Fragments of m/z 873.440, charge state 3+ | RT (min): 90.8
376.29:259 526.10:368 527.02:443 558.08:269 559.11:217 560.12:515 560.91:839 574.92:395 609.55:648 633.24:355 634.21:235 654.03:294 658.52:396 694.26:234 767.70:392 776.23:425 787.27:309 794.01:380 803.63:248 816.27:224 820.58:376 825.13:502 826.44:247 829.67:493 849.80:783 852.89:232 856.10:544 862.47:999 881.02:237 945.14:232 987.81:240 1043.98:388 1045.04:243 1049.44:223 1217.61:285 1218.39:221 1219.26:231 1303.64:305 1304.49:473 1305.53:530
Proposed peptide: (tmt)-AQEPPPAQALAPS(ph)PPSHPDVFR
How sure: moderate, 75%
Not ruled out: (tmt)-AQEPPPAQALAPSPPS(ph)HPDVFR (very low, 15%)
Localization is not certain.
Source protein: Histone-lysine N-methyltransferase 2D (Kmt2d, Q6PDK2) | Protein positions: 2306-2327 | Measured neutral mass: 2617.298 Da
Matched peaks (first sequence):
* 633.24 = y5
* 658.52 = y11 2+
* 694.26 = y12 2+
* 849.80 = y15 2+
* 1303.64 = b11
* 1217.61 = y11-H3PO4
* 558.08 = b3 or y16-H3PO4 3+

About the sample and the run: The sample comes from Mus musculus. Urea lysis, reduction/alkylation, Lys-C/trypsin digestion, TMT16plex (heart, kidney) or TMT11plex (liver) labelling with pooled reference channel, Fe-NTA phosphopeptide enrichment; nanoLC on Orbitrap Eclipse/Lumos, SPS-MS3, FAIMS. Experimental condition: strain: Collaborative Cross strains (mixed in multiplex); material: liver; treatment: fasted 6 hours; extract: Fe-NTA phosphopeptide enrichment; multiplexed samples: male and female mice of 58 Collaborative Cross strains plus pooled reference. Enzyme used for proteolysis: trypsin. Which fragmentation method? CID. Fragments were measured at unit resolution, so match them within 0.5 m/z.